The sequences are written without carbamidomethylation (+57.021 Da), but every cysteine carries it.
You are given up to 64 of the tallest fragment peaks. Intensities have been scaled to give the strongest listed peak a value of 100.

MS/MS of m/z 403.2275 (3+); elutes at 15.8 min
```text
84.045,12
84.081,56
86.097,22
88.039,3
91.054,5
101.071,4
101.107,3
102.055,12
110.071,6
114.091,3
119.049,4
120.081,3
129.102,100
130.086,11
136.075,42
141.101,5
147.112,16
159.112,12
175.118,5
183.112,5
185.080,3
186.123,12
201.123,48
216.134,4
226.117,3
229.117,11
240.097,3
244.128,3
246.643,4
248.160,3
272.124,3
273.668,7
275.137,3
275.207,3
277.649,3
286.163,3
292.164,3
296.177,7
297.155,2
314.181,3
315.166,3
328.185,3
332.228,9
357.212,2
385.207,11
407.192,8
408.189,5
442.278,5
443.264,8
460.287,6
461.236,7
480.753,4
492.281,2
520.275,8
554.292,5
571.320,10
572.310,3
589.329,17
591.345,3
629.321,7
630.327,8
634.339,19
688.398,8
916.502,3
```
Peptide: YKDLVEQGKK (prob. 99%)
Modified residues: none
Intensity explained: 62%
Cleavages seen: 8 of 9
Protein match: MICOS complex subunit MIC60 (MEDL_49631, A0A8S3TUH2)
Position in protein: 319-328
Organism: Mytilus edulis
Observed mass: 1206.661 Da
Ions assigned:
147.112	y1
275.207	y2
332.228	y3
460.287	y4
589.329	y5
688.398	y6
916.502	y8
292.164	b2
407.192	b3
520.275	b4
129.102	y1-H2O
130.086	y1-NH3
442.278	y4-H2O
443.264	y4-NH3
571.320	y5-H2O
286.163	y5-H2O²⁺
275.137	b2-NH3
492.281	a4
314.181	internal QGK
328.185	internal DLV
357.212	internal KDL
84.045	E-H2O immonium
84.081	K-NH3 immonium
86.097	L/I immonium
88.039	D immonium
101.071	Q immonium
101.107	K immonium
102.055	E immonium
136.075	Y immonium

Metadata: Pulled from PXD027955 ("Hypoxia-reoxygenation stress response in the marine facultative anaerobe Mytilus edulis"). The sample originates from Mytilus edulis. Recorded for this sample: material: digestive gland mitochondria; extract: phosphoprotein enrichment; treatment: hypoxia-reoxygenation (10 min anoxia, 15 min reoxygenation). Digestion protease: trypsin. Mass spectrometer used: Q Exactive.